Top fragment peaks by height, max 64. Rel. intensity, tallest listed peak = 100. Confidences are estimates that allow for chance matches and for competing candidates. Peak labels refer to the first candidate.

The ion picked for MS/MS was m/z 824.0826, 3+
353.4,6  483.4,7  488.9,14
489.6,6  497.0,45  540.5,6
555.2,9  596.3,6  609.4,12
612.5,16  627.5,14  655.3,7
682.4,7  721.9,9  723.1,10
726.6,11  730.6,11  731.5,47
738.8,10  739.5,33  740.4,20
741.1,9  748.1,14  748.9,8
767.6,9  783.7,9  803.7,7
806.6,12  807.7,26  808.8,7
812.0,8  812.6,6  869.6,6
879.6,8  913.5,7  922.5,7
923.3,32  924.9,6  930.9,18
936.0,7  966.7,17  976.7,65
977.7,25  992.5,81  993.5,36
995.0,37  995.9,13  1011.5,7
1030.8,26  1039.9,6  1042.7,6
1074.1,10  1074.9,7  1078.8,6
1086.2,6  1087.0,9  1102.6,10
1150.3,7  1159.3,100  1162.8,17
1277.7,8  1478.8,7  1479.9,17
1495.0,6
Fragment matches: no assignments
Rank 1: unknown
Precursor neutral mass: 2469.226 Da

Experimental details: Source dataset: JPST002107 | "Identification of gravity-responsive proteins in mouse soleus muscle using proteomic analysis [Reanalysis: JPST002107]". The sample originates from Mus musculus. Conditions of this sample: strain: C57BL/6J; material: soleus muscle; treatment: hypergravity. Enzyme: trypsin. For these measurements the instrument was LTQ Orbitrap Elite. Low-resolution MS/MS; allow 0.5 m/z on fragment masses.